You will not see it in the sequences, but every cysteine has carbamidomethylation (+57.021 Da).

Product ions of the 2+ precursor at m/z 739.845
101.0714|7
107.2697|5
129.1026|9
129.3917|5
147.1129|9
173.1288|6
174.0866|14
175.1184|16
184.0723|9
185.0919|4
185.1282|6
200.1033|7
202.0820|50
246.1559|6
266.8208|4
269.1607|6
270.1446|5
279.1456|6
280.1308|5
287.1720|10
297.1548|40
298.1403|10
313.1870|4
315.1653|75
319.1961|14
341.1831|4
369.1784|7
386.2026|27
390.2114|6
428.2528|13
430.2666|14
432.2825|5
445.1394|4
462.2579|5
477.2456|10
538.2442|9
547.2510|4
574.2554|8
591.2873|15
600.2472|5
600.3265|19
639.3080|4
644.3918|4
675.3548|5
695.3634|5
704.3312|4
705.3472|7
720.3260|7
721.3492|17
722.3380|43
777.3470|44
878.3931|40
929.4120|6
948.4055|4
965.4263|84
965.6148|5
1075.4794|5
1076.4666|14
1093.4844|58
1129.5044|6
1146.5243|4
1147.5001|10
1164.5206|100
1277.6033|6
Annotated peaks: 175.1184 (y1 +R), 246.1559 (y2 +A), 390.2114 (y4 +GS), 477.2456 (y5 +S), 591.2873 (y6 +N), 720.3260 (y7 +E), 777.3470 (y8 +G), 878.3931 (y9 +T), 965.4263 (y10 +S), 1093.4844 (y11 +Q), 547.2510 (y11++), 1164.5206 (y12 +A), 1277.6033 (y13 +I), 639.3080 (y13++), 202.0820 (b2 +NS), 315.1653 (b3 +I), 386.2026 (b4 +A), 574.2554 (y6-NH3), 948.4055 (y10-NH3), 1075.4794 (y11-H2O), 1076.4666 (y11-NH3), 538.2442 (y11-H2O++), 1147.5001 (y12-NH3), 184.0723 (b2-H2O), 297.1548 (b3-H2O), 298.1403 (b3-NH3), 369.1784 (b4-NH3), 174.0866 (a2), 287.1720 (a3), 185.1282 (IA internal), 200.1033 (AQ internal), 313.1870 (IAQ internal), 101.0714 (immonium Q)
Best match: NSIAQSTGENSGSAR
Chance of being right: 99%
Modified residues: none; Elemental formula: C56H95N21O26; Cleavages seen: 12 of 14; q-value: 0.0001; Protein: Uncharacterized protein (MARPO_0130s0011, A0A2R6W875); Protein positions: 199-213; Neutral mass: 1477.675 Da

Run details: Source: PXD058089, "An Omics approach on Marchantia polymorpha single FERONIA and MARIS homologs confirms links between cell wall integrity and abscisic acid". The sample comes from Marchantia polymorpha. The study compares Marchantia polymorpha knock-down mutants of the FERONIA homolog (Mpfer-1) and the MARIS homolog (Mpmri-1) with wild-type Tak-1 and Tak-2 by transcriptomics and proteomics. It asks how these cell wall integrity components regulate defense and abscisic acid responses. Sample details: run type: fraction series; material: thallus with rhizoids; pooled conditions: Tak-1, Tak-2, Mpfer-1, Mpmri-1; extract: strong cation exchange fractionation; fraction: SCX fraction 5. Digested with trypsin. Fragmentation: HCD; instrument: Q Exactive Plus.